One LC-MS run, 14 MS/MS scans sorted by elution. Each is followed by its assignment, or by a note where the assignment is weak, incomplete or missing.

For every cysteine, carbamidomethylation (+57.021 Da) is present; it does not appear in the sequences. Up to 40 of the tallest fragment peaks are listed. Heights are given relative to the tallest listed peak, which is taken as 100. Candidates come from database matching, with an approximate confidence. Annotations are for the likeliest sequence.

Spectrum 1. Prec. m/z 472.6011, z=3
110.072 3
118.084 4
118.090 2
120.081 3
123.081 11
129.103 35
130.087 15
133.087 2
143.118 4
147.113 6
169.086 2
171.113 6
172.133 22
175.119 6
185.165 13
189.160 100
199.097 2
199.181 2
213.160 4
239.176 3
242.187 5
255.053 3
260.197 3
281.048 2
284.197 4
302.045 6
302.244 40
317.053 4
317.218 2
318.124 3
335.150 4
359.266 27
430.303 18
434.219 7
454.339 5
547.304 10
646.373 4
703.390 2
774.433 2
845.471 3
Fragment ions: 175.119 [y1 +R]; 335.150 [y2 +C]; 434.219 [y3 +V]; 547.304 [y4 +L]; 646.373 [y5 +V]; 774.433 [y6 +Q]; 845.471 [y7 +A]; 213.160 [b2 +LV]; 318.124 [y2-NH3]; 185.165 [a2]
Peptide: LVDK[GG]AQVLVCR isolated at M+1, 0.90
Theoretical neutral mass: 1413.7762 Da; Backbone bonds with an ion: 8 of 10; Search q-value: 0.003

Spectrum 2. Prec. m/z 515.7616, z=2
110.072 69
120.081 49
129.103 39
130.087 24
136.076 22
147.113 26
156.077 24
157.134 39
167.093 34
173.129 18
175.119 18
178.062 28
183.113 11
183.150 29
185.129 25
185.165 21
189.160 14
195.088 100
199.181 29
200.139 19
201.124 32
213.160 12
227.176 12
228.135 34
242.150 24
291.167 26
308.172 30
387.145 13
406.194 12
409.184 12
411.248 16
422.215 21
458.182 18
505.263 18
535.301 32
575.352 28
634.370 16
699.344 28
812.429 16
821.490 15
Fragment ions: 156.077 [y1 +H]; 387.145 [y3 +CA]; 458.182 [y4 +A]; 185.129 [b2 +LA]; 242.150 [b3 +G]; 157.134 [a2]; 110.072 [imm(H)]; 120.081 [imm(F)]
Peptide: LAGAFLACAH, 0.70

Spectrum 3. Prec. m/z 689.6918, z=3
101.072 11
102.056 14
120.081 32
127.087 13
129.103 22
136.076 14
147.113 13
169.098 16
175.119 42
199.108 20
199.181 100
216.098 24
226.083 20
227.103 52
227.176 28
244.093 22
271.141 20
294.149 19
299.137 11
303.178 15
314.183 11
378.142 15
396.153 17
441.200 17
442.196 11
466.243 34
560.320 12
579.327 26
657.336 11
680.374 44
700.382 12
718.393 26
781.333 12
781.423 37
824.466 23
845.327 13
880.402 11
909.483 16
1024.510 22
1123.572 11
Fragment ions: 175.119 [y1 +R]; 303.178 [y2 +Q]; 466.243 [y3 +Y]; 579.327 [y4 +L]; 680.374 [y5 +T]; 781.423 [y6 +T]; 909.483 [y7 +Q]; 1024.510 [y8 +N[Deamidated]]; 1123.572 [y9 +V]; 314.183 [b2 +AK[GG]]; 560.320 [b4 +FV]; 718.393 [b6 +GT]; 700.382 [b6-H2O]; 441.200 [internal PEVN[Deamidated]]; 101.072 [imm(Q)]; 102.056 [imm(E)]; 120.081 [imm(F)]; 136.076 [imm(Y)]
Peptide: AK[GG]FVGTPEVN[Deamidated]QTTLYQR, 0.90
Theoretical neutral mass: 2066.0433 Da; Backbone bonds with an ion: 12 of 16

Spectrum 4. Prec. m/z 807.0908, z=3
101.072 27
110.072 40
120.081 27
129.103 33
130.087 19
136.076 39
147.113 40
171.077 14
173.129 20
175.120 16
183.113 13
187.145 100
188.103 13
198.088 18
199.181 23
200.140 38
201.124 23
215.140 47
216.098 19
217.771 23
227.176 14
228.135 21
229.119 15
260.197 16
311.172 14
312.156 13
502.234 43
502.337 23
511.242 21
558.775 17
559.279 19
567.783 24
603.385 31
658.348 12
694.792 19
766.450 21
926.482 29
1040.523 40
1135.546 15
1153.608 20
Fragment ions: 147.113 [y1 +K]; 260.197 [y2 +L]; 502.337 [y3 +K[GG]]; 603.385 [y4 +T]; 766.450 [y5 +Y]; 926.482 [y6 +C]; 1040.523 [y7 +N]; 1153.608 [y8 +L]; 216.098 [b2 +QS]; 129.103 [y1-H2O]; 130.087 [y1-NH3]; 198.088 [b2-H2O]; 311.172 [b3-H2O]; 312.156 [b3-NH3]; 511.242 [b10-H2O++]; 1135.546 [b11-NH3]; 567.783 [b11-H2O++]; 101.072 [a1]; 188.103 [a2]; 173.129 [internal SL-CO]; 183.113 [internal SL-H2O]; 187.145 [internal TL-CO]; 199.181 [internal LL-CO]; 200.140 [internal LN-CO]; 201.124 [internal SL]; 215.140 [internal TL]; 227.176 [internal LL]; 228.135 [internal LN]; 110.072 [imm(H)]; 136.076 [imm(Y)]
Peptide: QSLANADHTTLLLNCYTK[GG]LK isolated at M+1, 0.90
Theoretical neutral mass: 2417.2373 Da; Backbone bonds with an ion: 9 of 19; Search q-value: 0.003

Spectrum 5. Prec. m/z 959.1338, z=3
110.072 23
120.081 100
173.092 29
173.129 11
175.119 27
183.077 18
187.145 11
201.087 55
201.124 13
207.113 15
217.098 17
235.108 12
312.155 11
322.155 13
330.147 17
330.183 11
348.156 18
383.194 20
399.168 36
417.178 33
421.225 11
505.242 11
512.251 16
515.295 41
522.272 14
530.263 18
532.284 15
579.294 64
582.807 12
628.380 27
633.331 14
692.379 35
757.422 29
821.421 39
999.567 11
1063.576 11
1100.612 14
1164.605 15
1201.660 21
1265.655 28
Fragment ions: 175.119 [y1 +R]; 322.155 [y2 +M[Oxidation]]; 421.225 [y3 +V]; 522.272 [y4 +T]; 579.294 [y5 +G]; 692.379 [y6 +L]; 821.421 [y7 +E]; 532.284 [y8++ +K[GG]]; 1164.605 [y9 +T]; 582.807 [y9++]; 1265.655 [y10 +T]; 633.331 [y10++]; 201.087 [b2 +EA]; 348.156 [b3 +F]; 505.242 [y4-NH3]; 515.295 [y5-CH4SO]; 628.380 [y6-CH4SO]; 757.422 [y7-CH4SO]; 999.567 [y8-CH4SO]; 1100.612 [y9-CH4SO]; 1201.660 [y10-CH4SO]; 183.077 [b2-H2O]; 330.147 [b3-H2O]; 417.178 [b4-H2O]; 530.263 [b5-H2O]; 173.092 [a2]; 173.129 [internal SL-CO]; 201.124 [internal SL]; 207.113 [internal FS-CO]; 217.098 [internal FS-H2O]; 235.108 [internal FS]; 120.081 [imm(F)]
Peptide: EAFSLFDK[GG]DGDGTITTK[GG]ELGTVM[Oxidation]R, 0.90
Theoretical neutral mass: 2874.3706 Da; Backbone bonds with an ion: 12 of 23; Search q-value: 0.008

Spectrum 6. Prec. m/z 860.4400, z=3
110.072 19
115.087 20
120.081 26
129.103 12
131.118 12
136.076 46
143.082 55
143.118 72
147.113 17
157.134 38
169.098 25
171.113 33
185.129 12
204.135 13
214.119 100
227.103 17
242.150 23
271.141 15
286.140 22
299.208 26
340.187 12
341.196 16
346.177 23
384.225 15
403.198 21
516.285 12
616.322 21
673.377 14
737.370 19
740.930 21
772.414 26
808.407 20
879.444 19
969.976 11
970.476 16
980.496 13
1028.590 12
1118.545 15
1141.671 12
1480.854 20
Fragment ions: 147.113 [y1 +K]; 204.135 [y2 +G]; 341.196 [y3 +H]; 616.322 [y5 +FQ]; 772.414 [y7 +GV]; 1118.545 [y10 +SCV]; 969.976 [y18++]; 129.103 [y1-H2O]; 214.119 [internal AAA]; 242.150 [internal AIG]; 286.140 [internal GID]; 110.072 [imm(H)]; 120.081 [imm(F)]; 136.076 [imm(Y)]; 970.476 [y18++ 13C]
Peptide: AK[GG]AAAIGIDLGTTYSCVGVFQHGK isolated at M+1, 0.90
Theoretical neutral mass: 2577.3010 Da; Backbone bonds with an ion: 7 of 23; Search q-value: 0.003

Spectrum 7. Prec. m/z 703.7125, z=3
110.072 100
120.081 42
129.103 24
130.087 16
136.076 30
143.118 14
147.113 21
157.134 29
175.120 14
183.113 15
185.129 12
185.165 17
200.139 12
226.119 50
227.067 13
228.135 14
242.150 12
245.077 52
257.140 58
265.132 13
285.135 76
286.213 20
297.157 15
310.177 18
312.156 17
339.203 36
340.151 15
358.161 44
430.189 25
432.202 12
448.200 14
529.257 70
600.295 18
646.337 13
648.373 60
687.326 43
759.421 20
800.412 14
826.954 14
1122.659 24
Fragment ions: 175.120 [y1 +R]; 432.202 [y3 +PC]; 529.257 [y4 +P]; 265.132 [y4++]; 600.295 [y5 +A]; 687.326 [y6 +S]; 800.412 [y7 +L]; 245.077 [b2 +ED]; 358.161 [b3 +I]; 227.067 [b2-H2O]; 340.151 [b3-H2O]; 339.203 [internal PQL]
Peptide: EDIVPQLK[GG]ASLLSAPPCR isolated at M+1, 0.90
Theoretical neutral mass: 2107.1096 Da; Backbone bonds with an ion: 8 of 17; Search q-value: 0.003

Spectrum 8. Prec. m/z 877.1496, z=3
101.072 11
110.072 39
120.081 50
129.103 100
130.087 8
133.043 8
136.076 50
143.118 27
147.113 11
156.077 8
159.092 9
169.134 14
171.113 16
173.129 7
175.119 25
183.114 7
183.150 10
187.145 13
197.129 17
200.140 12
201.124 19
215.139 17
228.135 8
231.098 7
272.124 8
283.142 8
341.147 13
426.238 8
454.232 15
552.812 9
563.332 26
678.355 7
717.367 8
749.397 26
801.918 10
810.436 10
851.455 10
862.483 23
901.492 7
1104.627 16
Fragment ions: 175.119 [y1 +R]; 563.332 [y5]; 678.355 [y6 +D]; 749.397 [y7 +A]; 862.483 [y8 +L]; 1104.627 [y9 +K[GG]]; 552.812 [y9++]; 810.436 [b7]; 901.492 [y17-NH3++]; 201.124 [a2]; 341.147 [internal PEN]; 454.232 [internal PENI]; 120.081 [imm(F)]
Peptide: DLKPENILVTSGGTVK[GG]LADFGLAR isolated at M+1, 0.85
Theoretical neutral mass: 2627.4283 Da; Backbone bonds with an ion: 7 of 23; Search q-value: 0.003

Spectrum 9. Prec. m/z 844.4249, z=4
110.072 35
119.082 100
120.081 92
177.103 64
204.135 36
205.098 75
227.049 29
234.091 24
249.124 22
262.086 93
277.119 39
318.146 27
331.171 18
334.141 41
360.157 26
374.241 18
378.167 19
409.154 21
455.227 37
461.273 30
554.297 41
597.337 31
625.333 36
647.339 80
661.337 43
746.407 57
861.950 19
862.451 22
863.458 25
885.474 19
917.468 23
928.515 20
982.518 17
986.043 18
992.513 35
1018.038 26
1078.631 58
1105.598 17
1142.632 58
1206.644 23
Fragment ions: 661.337 [y5]; 331.171 [y5++]; 1142.632 [y10]; 861.950 [y15++]; 982.518 [y17++ +IQ]; 1018.038 [y18++ +A]; 863.458 [y22+++]; 262.086 [b2 +TC]; 409.154 [b3 +F]; 597.337 [y5-CH4SO]; 1078.631 [y10-CH4SO]; 917.468 [y16-NH3++]; 986.043 [y18-CH4SO++]; 234.091 [a2]; 360.157 [internal FPD]; 378.167 [internal FET]; 455.227 [internal PDK[GG]]; 554.297 [internal PDK[GG]V]; 625.333 [internal PDK[GG]VA]; 110.072 [imm(H)]; 120.081 [imm(F)]; 862.451 [y15++ 13C]
Peptide: TCFETFPDK[GG]VAIQLNDTHPALSIPELM[Oxidation]R isolated at M+1, 0.90
Theoretical neutral mass: 3372.6482 Da; Backbone bonds with an ion: 8 of 27; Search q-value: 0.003

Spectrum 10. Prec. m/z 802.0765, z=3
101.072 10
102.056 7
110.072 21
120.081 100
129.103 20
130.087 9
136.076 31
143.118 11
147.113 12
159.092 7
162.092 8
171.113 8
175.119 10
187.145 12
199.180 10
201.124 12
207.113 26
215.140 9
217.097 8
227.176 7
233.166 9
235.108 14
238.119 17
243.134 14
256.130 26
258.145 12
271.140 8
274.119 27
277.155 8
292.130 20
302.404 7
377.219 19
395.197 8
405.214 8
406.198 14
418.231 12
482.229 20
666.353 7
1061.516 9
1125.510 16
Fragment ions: 147.113 [y1 +K]; 395.197 [y3 +TM[Oxidation]]; 482.229 [y4 +S]; 666.353 [y6 +AI]; 1125.510 [y10]; 235.108 [b2 +FS]; 292.130 [b3 +G]; 405.214 [b4 +L]; 129.103 [y1-H2O]; 130.087 [y1-NH3]; 418.231 [y4-CH4SO]; 1061.516 [y10-CH4SO]; 217.097 [b2-H2O]; 274.119 [b3-H2O]; 207.113 [a2]; 377.219 [a4]; 143.118 [internal GL-CO]; 171.113 [internal GL]; 199.180 [internal LL-CO]; 201.124 [internal IS]; 215.140 [internal LE-CO]; 227.176 [internal LL]; 243.134 [internal LE]; 258.145 [internal SGL]; 277.155 [internal YL]; 406.198 [internal LEY]; 101.072 [imm(Q)]; 102.056 [imm(E)]; 120.081 [imm(F)]; 136.076 [imm(Y)]
Peptide: FSGLLEYLIK[GG]SQEDAISTM[Oxidation]K isolated at M+1, 0.90
Theoretical neutral mass: 2402.2039 Da; Backbone bonds with an ion: 8 of 19; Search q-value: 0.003

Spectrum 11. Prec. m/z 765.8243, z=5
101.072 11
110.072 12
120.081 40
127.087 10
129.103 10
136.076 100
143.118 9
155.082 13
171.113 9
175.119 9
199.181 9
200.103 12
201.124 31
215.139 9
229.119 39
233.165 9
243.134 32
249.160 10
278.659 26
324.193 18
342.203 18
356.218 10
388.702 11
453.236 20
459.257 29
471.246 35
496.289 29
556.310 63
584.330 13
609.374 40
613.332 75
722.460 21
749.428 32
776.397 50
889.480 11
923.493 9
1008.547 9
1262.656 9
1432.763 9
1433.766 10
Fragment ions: 459.257 [y5]; 556.310 [y6 +P]; 278.659 [y6++]; 613.332 [y7 +G]; 776.397 [y8 +Y]; 388.702 [y8++]; 889.480 [y9 +L]; 749.428 [y14++]; 229.119 [b2 +EV]; 342.203 [b3 +I]; 471.246 [b4 +E]; 584.330 [b5 +L]; 923.493 [b15++]; 1008.547 [b17++ +LG]; 129.103 [y1-H2O]; 324.193 [b3-H2O]; 453.236 [b4-H2O]; 201.124 [a2]; 127.087 [internal GP-CO]; 143.118 [internal LG-CO]; 155.082 [internal GP]; 171.113 [internal LG]; 200.103 [internal AQ]; 215.139 [internal IE-CO]; 243.134 [internal IE]; 356.218 [internal IEL]; 496.289 [internal PK[GG]GV]; 609.374 [internal PK[GG]GVL]; 722.460 [internal PK[GG]GVLL]; 101.072 [imm(Q)]; 110.072 [imm(H)]; 120.081 [imm(F)]; 136.076 [imm(Y)]
Peptide: EVIELPVK[GG]HPELFEALGIAQPK[GG]GVLLYGPPGTGK, 0.35

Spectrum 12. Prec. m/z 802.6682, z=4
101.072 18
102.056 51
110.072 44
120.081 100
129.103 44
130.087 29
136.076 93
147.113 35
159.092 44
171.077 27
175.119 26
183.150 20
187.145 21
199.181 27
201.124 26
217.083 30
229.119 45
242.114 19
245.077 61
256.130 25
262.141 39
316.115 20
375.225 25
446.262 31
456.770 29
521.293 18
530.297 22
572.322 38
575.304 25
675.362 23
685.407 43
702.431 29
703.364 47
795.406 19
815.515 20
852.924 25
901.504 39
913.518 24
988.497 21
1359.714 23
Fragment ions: 147.113 [y1 +K]; 262.141 [y2 +D]; 375.225 [y3 +L]; 446.262 [y4 +A]; 575.304 [y5 +E]; 703.364 [y6 +Q]; 901.504 [y8 +VV]; 572.322 [y9++ +K[GG]]; 1359.714 [y11 +SE]; 795.406 [y13++ +TE]; 852.924 [y14++ +D]; 988.497 [y17++ +SAL]; 702.431 [b6]; 815.515 [b7 +L]; 530.297 [b9++ +DE]; 129.103 [y1-H2O]; 130.087 [y1-NH3]; 685.407 [b6-NH3]; 913.518 [b8-NH3]; 456.770 [b8-H2O++]; 521.293 [b9-H2O++]; 101.072 [a1]; 201.124 [internal LD-CO]; 217.083 [internal DT]; 229.119 [internal LD]; 245.077 [internal DE]; 316.115 [internal DEA]; 102.056 [imm(E)]; 110.072 [imm(H)]
Peptide: QPHILLLDEATSALDTESEK[GG]VVQEALDK isolated at M+1, 0.99
Theoretical neutral mass: 3205.6354 Da; Backbone bonds with an ion: 15 of 27; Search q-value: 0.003

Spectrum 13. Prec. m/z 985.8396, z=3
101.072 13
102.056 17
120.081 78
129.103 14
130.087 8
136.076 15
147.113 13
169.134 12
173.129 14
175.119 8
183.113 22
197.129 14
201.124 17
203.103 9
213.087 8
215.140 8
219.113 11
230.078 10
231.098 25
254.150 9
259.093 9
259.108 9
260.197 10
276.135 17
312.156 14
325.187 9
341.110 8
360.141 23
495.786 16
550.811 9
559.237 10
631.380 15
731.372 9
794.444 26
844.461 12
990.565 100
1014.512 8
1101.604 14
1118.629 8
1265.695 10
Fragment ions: 147.113 [y1 +K]; 260.197 [y2 +L]; 631.380 [y4 +K[GG]E]; 794.444 [y5 +Y]; 990.565 [y7 +PV]; 495.786 [y7++]; 1118.629 [y8 +Q]; 1265.695 [y9 +F]; 201.124 [b2 +LS]; 559.237 [b5 +ENN[Deamidated]]; 1014.512 [b9]; 129.103 [y1-H2O]; 130.087 [y1-NH3]; 1101.604 [y8-NH3]; 550.811 [y8-H2O++]; 183.113 [b2-H2O]; 312.156 [b3-H2O]; 173.129 [a2]; 169.134 [internal PV-CO]; 197.129 [internal PV]; 203.103 [internal TE-CO]; 213.087 [internal TE-H2O]; 215.140 [internal TI]; 219.113 [internal FA]; 230.078 [internal NN[Deamidated]]; 231.098 [internal TE]; 259.093 [internal EE]; 276.135 [internal FQ]; 325.187 [internal QPV]; 360.141 [internal TEE]; 731.372 [internal PVYK[GG]E]; 844.461 [internal PVYK[GG]EL]; 101.072 [imm(Q)]; 102.056 [imm(E)]; 120.081 [imm(F)]; 136.076 [imm(Y)]
Peptide: LSENN[Deamidated]IQTIFAVTEEFQPVYK[GG]ELK, 0.50; else LSEN[Deamidated]NIQTIFAVTEEFQPVYK[GG]ELK, 0.40

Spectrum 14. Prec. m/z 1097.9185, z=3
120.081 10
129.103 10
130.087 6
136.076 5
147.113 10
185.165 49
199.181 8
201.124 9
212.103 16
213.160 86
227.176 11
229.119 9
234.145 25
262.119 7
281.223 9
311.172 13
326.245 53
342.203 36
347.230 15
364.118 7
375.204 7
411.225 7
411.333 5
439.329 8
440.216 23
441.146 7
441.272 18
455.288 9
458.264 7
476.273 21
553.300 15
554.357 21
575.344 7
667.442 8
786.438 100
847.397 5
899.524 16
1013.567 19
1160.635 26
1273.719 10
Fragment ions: 147.113 [y1 +K]; 234.145 [y2 +S]; 347.230 [y3 +I]; 476.273 [y4 +E]; 575.344 [y5 +V]; 786.438 [y7 +PN]; 899.524 [y8 +L]; 1013.567 [y9 +N]; 1160.635 [y10 +F]; 1273.719 [y11 +I]; 213.160 [b2 +LV]; 326.245 [b3 +L]; 439.329 [b4 +L]; 554.357 [b5 +D]; 667.442 [b6 +L]; 129.103 [y1-H2O]; 130.087 [y1-NH3]; 458.264 [y4-H2O]; 185.165 [a2]; 411.333 [a4]; 199.181 [internal LL-CO]; 201.124 [internal LS]; 212.103 [internal PN]; 227.176 [internal LL]; 229.119 [internal LD]; 262.119 [internal FN]; 311.172 [internal PNV]; 342.203 [internal LLD]; 364.118 [internal TM[Oxidation]D]; 375.204 [internal IFN]; 440.216 [internal PNVE]; 441.272 [internal VLLD]; 455.288 [internal LLDL]; 553.300 [internal PNVEI]; 120.081 [imm(F)]
Peptide: LVLLDLSEGTK[GG]GATM[Oxidation]DLEIFNLPNVEISK isolated at M+2, 0.99
Theoretical neutral mass: 3288.7163 Da; Backbone bonds with an ion: 15 of 28

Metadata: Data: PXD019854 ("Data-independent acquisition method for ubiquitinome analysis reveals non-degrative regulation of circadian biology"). The origin of the sample is Homo sapiens. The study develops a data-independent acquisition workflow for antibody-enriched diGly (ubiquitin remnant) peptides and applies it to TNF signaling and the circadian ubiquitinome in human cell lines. Sample conditions: strain: U2OS; material: cells; treatment: MG132 (proteasome inhibitor); dose: 10 µM; time: 4 h; medium: DMEM with 10% fetal bovine serum; extract: diGly (K-ε-GG) antibody enrichment; fraction: pool P1. Proteolysis: trypsin. Recorded with HCD fragmentation (instrument: Q Exactive).